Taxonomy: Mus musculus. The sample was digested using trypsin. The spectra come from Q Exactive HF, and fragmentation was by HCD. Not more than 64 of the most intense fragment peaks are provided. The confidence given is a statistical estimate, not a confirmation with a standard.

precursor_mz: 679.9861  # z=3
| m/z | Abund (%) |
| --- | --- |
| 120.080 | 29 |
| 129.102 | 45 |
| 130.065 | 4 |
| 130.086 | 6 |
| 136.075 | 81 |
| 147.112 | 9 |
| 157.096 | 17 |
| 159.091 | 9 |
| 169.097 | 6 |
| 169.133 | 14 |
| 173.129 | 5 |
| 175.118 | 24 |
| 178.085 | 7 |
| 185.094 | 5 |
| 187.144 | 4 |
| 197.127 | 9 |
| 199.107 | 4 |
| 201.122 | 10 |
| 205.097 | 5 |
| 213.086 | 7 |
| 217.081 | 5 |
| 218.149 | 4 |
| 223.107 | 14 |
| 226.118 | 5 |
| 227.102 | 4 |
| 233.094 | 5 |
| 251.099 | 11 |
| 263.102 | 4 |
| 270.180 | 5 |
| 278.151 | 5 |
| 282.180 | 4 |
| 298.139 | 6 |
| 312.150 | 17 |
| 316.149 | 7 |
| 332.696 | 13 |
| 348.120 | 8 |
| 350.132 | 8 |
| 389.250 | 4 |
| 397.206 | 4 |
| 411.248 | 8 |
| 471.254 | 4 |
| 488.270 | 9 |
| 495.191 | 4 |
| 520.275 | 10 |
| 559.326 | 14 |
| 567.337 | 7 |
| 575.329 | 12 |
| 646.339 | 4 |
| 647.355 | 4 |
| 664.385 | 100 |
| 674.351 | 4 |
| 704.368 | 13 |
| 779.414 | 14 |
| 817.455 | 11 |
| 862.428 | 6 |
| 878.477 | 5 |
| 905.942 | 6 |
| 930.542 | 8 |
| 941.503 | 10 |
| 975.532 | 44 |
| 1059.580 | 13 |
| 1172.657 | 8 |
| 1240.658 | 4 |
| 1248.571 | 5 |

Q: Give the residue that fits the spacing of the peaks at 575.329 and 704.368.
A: The difference is 129.039, which corresponds to glutamate (E), residue mass 129.043.

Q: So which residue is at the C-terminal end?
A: R, arginine.

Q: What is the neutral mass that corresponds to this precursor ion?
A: 2036.936 Da; that is (m/z − 1.00728) times 3.

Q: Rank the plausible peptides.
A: YSSM(ox)EDHLEILEWTLR - very high, 99%

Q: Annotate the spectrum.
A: Y immonium (136.075) | W immonium (159.091) | y1 (175.118) | a2 (223.107) | b2-H2O (233.094) | b2 (251.099) | y3 (389.250) | y4 (575.329) | y5 (704.368) | y6 (817.455) | y7 (930.542) | y8 (1059.580) | y9 (1172.657)
Probable second peptide in the scan: GVLSDFMTDVPVDPGVVHR (3+), giving b2 (157.096) | b3 (270.180) | y3 (411.248) | y5 (567.337) | y6 (664.385) | y7 (779.414) | y8 (878.477) | y9 (975.532)